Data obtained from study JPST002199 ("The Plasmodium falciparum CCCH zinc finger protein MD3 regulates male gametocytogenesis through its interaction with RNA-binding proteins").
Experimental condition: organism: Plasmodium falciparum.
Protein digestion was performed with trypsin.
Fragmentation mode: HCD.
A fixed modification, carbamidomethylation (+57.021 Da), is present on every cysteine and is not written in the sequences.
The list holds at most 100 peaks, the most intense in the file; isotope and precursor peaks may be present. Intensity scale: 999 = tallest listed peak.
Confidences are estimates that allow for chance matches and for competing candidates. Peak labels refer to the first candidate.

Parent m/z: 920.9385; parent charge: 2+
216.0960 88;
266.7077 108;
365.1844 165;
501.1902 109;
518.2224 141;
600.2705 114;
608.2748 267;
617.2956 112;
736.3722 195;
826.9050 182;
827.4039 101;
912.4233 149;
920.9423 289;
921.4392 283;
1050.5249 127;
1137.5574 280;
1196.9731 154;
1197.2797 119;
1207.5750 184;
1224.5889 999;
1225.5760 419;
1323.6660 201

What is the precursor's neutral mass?
In daltons, 1839.862, from (m/z − 1.00728) × 2.

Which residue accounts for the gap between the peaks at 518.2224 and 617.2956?
The distance between the peaks is 99.0732, which fits the residue mass of valine (V), 99.0684.

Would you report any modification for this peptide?
No reportable modification.

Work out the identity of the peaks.
y3: 365.1844
b5-NH3: 501.1902
b5: 518.2224
b6-NH3: 600.2705
y5: 608.2748
b6: 617.2956
y6: 736.3722
y15^2+: 826.9050
y15^2+ 13C: 827.4039
prec-NH3^2+: 912.4233
prec^2+: 920.9423
prec^2+ 13C: 921.4392
y9: 1050.5249
y10: 1137.5574
y11-NH3: 1207.5750
y11: 1224.5889
y12: 1323.6660

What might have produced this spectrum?
TSTNNVSSNSLKNESMK
P(correct): 99%